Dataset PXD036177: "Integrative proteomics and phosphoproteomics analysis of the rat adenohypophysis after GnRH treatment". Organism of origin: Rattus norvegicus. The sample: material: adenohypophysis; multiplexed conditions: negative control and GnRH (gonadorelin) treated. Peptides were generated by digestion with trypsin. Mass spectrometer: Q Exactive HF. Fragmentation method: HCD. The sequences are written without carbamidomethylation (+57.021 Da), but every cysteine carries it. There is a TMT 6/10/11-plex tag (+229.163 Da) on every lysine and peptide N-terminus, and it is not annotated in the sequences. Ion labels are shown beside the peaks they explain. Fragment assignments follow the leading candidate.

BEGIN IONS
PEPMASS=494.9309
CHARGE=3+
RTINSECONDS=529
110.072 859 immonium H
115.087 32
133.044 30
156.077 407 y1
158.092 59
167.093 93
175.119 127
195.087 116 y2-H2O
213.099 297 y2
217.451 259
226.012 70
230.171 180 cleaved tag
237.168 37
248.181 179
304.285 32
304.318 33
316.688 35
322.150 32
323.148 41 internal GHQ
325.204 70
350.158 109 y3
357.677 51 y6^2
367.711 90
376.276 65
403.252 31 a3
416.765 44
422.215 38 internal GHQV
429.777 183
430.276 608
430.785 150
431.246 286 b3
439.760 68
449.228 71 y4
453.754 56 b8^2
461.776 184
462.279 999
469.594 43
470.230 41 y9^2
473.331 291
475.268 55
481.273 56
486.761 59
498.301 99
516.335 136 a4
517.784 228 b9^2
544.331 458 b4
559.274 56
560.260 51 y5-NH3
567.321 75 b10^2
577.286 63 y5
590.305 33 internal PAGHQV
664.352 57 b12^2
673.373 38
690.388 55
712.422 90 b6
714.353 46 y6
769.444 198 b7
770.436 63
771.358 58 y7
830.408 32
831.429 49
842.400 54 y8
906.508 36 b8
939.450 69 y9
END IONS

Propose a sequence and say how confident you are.
GGSLPAGHQVHGH
Posterior probability: 0.99

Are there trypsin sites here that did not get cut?
The peptide contains none.